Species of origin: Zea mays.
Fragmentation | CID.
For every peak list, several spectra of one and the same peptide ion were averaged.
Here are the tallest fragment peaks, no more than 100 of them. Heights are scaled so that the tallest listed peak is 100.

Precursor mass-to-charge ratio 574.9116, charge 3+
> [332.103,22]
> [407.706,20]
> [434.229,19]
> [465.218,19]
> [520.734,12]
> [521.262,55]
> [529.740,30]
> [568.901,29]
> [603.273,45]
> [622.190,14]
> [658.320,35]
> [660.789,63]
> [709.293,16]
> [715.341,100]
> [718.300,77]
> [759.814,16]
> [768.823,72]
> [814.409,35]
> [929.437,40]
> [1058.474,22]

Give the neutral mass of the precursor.
Using (m/z − 1.00728) × 3, the mass is 1721.713 Da.

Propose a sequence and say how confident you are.
1. DATDDFEDVGHSSTAR [99%]

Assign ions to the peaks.
715.341 -> y7 | 718.300 -> y13^2 | 768.823 -> y14^2 | 660.789 -> y12^2 | 521.262 -> y5 | 603.273 -> y11^2 | 929.437 -> y9 | 658.320 -> y6 | 814.409 -> y8 | 529.740 -> y10^2 | 568.901 -> precursor-18^3 | 332.103 -> int TDD | 1058.474 -> y10 | 407.706 -> y8^2 | 465.218 -> y9^2 | 434.229 -> y4 | 709.293 -> y13-18^2 | 759.814 -> y14-18^2 | 520.734 -> y10-18^2